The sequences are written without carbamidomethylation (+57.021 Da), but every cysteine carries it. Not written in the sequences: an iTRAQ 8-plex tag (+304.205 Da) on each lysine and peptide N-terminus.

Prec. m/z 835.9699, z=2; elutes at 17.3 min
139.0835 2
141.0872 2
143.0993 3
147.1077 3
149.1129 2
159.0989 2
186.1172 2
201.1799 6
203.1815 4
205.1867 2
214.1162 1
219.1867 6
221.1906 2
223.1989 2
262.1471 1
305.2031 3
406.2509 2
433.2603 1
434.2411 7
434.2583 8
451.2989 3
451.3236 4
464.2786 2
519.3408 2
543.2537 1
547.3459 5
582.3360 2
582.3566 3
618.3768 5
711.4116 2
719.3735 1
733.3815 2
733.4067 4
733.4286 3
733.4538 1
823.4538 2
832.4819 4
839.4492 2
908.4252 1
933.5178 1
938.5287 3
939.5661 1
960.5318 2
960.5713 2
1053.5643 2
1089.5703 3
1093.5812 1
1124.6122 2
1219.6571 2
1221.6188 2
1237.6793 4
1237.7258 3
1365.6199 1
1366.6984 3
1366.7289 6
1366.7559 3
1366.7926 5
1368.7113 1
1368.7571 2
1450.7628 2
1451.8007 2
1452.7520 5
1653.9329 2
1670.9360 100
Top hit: EIADVQEMK
Reliability: confident
PTMs: only the fixed ones | Chemical formula: C58[13C]14H123N17[15N]2O23S | Calculated monoisotopic mass: 1669.9170 Da | Precursor mass error: +4.9 ppm | Bond coverage: 8 of 8 | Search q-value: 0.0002 | Protein match: ATP synthase subunit d, mitochondrial (Ahy_A09g041504, A0A444XT34) | Location: 127-135 | Observed mass: 1669.925 Da
Matched peaks: 434.2583 (b1), 451.3236 (y1), 519.3408 (a2), 547.3459 (b2), 582.3566 (y2), 618.3768 (b3), 711.4116 (y3), 733.4067 (b4), 832.4819 (b5), 839.4492 (y4), 938.5287 (y5), 960.5318 (b6), 1053.5643 (y6), 1089.5703 (b7), 1124.6122 (y7), 1219.6571 (y8-H2O), 1237.6793 (y8), 1670.9360 (precursor)

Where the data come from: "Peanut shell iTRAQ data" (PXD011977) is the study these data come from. The sample was prepared from Arachis hypogaea. Sample details: run type: fraction series; material: shell; extract: high-pH reversed-phase peptide fraction; itraq channels: mixed treatment conditions. Enzyme used for proteolysis: trypsin. Instrument used: TripleTOF 5600.